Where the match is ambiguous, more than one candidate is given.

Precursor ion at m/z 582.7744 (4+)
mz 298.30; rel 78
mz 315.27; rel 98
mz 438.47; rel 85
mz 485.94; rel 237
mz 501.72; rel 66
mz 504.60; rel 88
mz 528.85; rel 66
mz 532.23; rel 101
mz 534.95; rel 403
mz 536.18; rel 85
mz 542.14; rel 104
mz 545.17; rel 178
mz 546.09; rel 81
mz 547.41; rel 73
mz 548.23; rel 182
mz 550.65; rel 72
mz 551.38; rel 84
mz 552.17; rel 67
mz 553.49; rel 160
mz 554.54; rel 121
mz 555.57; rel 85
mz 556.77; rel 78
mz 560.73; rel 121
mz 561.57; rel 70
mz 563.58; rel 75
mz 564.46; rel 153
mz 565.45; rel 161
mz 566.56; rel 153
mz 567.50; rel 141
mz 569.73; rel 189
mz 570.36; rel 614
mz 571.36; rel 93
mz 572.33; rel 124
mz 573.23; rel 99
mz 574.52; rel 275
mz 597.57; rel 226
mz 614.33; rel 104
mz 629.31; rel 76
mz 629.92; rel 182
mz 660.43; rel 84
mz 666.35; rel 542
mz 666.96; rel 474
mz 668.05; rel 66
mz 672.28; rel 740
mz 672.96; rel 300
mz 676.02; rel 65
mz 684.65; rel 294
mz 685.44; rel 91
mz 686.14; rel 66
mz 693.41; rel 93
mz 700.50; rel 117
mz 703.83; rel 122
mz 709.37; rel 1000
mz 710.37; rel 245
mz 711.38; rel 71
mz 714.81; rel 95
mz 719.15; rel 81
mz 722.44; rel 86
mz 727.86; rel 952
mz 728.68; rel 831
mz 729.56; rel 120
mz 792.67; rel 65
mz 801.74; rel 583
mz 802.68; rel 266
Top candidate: WQQGNIFSC[Propionamide]SVMHEALHNR (prob. 70%); alternatively something else (prob. 30%)
Precursor neutral mass: 2327.068 Da
Ion assignments: 315.27 -> b_2, 534.95 -> y_13+++, 597.57 -> y_10++, 614.33 -> b_5, 672.28 -> y_17+++, 684.65 -> y_11++, 709.37 -> b_6-H2O, 710.37 -> b_6-H2O isotope, 727.86 -> y_12++, 801.74 -> y_13++

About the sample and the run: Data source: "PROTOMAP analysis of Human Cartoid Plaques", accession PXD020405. Material from Homo sapiens was analysed. Conditions of this sample: material: carotid atherosclerotic plaque tissue; clinical group: carotid atherosclerosis; method: SDS-PAGE in-gel tryptic digest, label-free LC-MS/MS; fraction: gel band 9. Proteins were digested with trypsin. Tandem mass spectra were obtained by CID. Fragment masses are of low resolution, good to about 0.5 m/z.